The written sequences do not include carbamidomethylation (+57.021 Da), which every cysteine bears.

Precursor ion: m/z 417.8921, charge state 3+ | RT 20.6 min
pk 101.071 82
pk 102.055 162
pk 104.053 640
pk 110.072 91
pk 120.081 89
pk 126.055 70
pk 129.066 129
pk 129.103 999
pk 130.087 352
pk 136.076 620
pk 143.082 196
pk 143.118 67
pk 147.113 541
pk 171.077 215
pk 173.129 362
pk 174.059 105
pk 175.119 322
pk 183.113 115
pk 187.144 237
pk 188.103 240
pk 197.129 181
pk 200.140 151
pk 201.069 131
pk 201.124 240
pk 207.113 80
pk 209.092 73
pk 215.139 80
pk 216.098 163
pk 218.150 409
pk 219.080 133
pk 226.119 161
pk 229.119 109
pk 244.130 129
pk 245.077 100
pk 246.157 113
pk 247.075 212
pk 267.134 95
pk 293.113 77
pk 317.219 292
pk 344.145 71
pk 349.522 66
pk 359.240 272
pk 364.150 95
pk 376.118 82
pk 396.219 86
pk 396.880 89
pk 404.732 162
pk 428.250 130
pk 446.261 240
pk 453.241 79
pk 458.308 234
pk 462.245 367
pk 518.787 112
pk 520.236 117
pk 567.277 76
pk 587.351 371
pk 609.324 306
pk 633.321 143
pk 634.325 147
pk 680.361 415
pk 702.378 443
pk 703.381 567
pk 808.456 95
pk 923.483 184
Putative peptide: NTIDKAYEVAK, 99%
Modifications: none; Chemical formula: C55H90N14O19; Mass error: +3.0 ppm; Share of listed intensity explained: 48%; Backbone bonds with an ion: 9 of 10; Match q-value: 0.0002; From protein: Chitinase-3-like protein 1 (LOC116288313, A0A6P8H3L0); Position in protein: 190-200; Measured neutral mass: 1250.654 Da; Stretches of unproven order: N1-T2
Fragment assignments:
immonium E	102.055
y1-H2O	129.103
y1-NH3	130.087
immonium Y	136.076
y1	147.113
a2	188.103
y2-H2O	200.140
y2-NH3	201.124
b2	216.098
y2	218.150
y3	317.219
int AYE	364.150
y7-NH3(2+)	396.219
y7(2+)	404.732
y4-H2O	428.250
y4	446.261
y8-H2O(2+)	453.241
y8(2+)	462.245
y9(2+)	518.787
y5	609.324
y6	680.361
y7	808.456
y8	923.483

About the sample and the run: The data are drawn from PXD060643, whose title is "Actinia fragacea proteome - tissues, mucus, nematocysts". Species of origin: Actinia fragacea. The sample: extract: SDT buffer protein extract, trypsin digest. The enzyme used for digestion was trypsin. Fragmentation was carried out by HCD, with Q Exactive HF as the instrument.